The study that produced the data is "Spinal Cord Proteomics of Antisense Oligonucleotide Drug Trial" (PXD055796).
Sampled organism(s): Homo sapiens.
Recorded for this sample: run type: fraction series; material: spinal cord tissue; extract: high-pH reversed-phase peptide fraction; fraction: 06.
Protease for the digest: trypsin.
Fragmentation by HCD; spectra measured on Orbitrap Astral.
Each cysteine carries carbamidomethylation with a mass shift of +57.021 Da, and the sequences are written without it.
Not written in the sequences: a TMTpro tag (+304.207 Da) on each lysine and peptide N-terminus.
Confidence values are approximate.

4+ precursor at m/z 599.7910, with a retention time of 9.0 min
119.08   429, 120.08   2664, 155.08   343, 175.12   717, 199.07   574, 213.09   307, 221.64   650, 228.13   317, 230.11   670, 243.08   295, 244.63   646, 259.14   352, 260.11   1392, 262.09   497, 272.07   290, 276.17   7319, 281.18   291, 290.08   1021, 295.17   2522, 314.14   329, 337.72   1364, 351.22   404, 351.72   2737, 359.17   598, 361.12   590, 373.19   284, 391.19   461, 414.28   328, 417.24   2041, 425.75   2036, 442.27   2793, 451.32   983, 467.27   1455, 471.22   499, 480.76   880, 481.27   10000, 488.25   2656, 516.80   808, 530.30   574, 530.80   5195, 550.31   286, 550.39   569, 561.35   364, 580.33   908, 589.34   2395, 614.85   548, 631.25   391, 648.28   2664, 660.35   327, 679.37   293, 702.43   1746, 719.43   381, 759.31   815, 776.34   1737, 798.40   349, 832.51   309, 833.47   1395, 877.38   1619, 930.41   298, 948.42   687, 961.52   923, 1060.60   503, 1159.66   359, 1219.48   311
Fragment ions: 481.27: b(5)^2 | 276.17: y(2) | 530.80: b(6)^2 | 442.27: b(1) | 351.72: b(3)^2 | 120.08: F immonium | 648.28: y(5) | 488.25: y(4) | 295.17: b(2)^2 | 589.34: b(2) | 417.24: b(4)^2 | 702.43: b(3) | 776.34: y(6) | 877.38: y(7) | 833.47: b(4) | 260.11: int MQ | 290.08: int CE | 961.52: b(5) | 580.33: b(7)^2 | 759.31: y(6)-NH3 | 175.12: y(1) | 948.42: y(8) | 230.11: int TQ | 221.64: b(1)^2 | 244.63: y(4)^2 | 359.17: int MQV | 361.12: int CEA | 1060.60: b(6) | 471.22: y(4)-NH3 | 262.09: int CE-CO | 391.19: y(3) | 631.25: y(5)-NH3 | 561.35: a(2) | 1159.66: b(7) | 259.14: y(2)-NH3 | 314.14: int PDT | 414.28: a(1) | 660.35: b(8)^2 | 228.13: int QV | 1219.48: y(10)-H2O | 213.09: int PD | 930.41: y(8)-H2O | 272.07: int CE-H2O | 373.19: int IMQ
Assignment: HFIMQVVCEATQCPDTR [almost certain]
Modifications: only the fixed ones
Elemental formula: C95[13C]7H163N27[15N]2O31S3
Matched intensity: 83%
Bond coverage: 16 of 16
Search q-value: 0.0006
Protein's organism: Homo sapiens